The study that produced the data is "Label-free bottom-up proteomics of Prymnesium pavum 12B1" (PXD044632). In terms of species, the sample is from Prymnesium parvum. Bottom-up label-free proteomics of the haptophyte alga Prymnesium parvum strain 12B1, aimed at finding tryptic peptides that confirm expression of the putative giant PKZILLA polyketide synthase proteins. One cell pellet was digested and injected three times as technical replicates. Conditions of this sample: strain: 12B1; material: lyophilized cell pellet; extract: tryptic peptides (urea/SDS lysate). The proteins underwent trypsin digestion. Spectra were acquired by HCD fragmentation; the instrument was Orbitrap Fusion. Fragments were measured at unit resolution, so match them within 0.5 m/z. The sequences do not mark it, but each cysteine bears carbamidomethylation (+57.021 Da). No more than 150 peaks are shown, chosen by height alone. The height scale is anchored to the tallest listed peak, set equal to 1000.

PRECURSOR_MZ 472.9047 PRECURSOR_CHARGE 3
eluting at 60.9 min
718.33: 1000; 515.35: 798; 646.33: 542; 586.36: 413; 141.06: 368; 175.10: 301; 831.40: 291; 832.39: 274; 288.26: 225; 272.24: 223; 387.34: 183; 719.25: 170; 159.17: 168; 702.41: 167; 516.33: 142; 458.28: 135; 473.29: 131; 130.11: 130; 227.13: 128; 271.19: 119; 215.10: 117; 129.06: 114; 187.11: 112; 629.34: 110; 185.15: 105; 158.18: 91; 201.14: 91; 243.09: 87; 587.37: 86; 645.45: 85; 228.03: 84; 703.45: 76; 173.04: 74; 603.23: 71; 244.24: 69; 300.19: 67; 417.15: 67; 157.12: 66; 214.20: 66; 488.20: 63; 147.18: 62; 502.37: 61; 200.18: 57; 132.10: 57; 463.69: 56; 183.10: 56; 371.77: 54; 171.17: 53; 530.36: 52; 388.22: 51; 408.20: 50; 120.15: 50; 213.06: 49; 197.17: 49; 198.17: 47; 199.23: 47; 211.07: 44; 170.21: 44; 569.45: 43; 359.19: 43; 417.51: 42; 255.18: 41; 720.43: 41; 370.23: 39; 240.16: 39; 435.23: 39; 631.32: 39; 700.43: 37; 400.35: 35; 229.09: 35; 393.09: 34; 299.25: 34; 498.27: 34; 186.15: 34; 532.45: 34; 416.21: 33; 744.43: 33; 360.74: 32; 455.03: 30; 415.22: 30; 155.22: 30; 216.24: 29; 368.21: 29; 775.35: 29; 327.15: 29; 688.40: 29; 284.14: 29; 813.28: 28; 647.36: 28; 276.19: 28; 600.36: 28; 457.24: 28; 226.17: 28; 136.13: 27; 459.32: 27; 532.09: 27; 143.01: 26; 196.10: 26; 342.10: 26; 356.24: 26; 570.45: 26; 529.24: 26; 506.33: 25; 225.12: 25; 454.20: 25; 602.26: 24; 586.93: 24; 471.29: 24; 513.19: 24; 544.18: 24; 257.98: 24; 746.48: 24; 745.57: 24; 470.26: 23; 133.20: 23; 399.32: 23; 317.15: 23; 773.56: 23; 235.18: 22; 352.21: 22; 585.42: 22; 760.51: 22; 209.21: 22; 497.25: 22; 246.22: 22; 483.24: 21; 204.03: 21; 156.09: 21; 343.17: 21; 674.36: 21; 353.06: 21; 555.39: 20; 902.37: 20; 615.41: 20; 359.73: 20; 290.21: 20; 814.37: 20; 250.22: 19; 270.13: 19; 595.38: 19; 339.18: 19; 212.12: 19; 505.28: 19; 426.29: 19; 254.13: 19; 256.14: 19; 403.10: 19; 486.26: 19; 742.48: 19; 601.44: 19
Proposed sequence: SREDDDLAGAVLR
Confidence: confident, 99%
Precursor error: -5.8 ppm
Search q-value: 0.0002
From protein: NAD(P)-binding domain-containing protein (AB1Y20_008754, A0AB34IUB5)
Position in protein: 137-149
Measured neutral mass: 1415.692 Da
Residues the ladder does not order: S1-E3
Explained peaks: 158.18 [y1-NH3+], 175.10 [y1+], 187.11 [b3++], 227.13 [b2-NH3+], 271.19 [y2-NH3+], 288.26 [y2+], 387.34 [y3+], 388.22 [y3+ isotope], 458.28 [y4+], 459.32 [y4+ isotope], 488.20 [b4+], 515.35 [y5+], 516.33 [y5+ isotope], 586.36 [y6+], 603.23 [b5+], 718.33 [b6+], 719.25 [b6+ isotope], 831.40 [b7+], 902.37 [b8+]